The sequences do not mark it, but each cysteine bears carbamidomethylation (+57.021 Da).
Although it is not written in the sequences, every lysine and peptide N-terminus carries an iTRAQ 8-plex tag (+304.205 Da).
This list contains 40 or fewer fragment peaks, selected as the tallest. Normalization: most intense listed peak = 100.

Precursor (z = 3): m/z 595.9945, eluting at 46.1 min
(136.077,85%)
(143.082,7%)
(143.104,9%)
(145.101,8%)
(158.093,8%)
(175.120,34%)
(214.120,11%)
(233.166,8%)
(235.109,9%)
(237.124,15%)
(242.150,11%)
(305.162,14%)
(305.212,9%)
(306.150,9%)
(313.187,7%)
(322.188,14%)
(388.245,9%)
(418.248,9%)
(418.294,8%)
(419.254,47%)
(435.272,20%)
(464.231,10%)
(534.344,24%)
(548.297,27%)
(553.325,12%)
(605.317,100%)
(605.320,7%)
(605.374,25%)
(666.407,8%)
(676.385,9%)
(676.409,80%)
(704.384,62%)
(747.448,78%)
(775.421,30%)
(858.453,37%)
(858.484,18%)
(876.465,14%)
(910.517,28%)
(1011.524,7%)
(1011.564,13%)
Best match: NEGVATYAAAVLFR - 0.99
Chemical formula: C74[13C]7H128N21[15N]O23 | Error: -6.2 ppm | Explained intensity: 76% | Backbone bonds with an ion: 13 of 13 | Protein match: Catenin beta 1 (CTNNB1, A0ABI7WMP4) | Location: 650-663 | Neutral mass: 1784.962 Da
Ions assigned: imm. Y (136.08), y6 (676.41), y7 (747.45), b4 (704.38), b1 (419.25), b6-H2O (858.45), y1 (175.12), b5 (775.42), y8 (910.52), b2 (548.30), y5 (605.37), y4 (534.34), y3 (435.27), y2-NH3 (305.16), b6 (876.47), y2 (322.19), y9 (1011.56), int AAV (242.15), int AAA (214.12), y3-NH3 (418.25), cleaved tag (305.21), int YA (235.11), y1-NH3 (158.09), int AAAV (313.19), int AA (143.08), b3 (605.32)

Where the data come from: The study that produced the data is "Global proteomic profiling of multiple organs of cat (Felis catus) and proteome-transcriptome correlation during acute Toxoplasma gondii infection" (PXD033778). This sample is of Felis catus origin. Sample details: time: 7 days post-infection. Protease: trypsin. Instrument | TripleTOF 5600.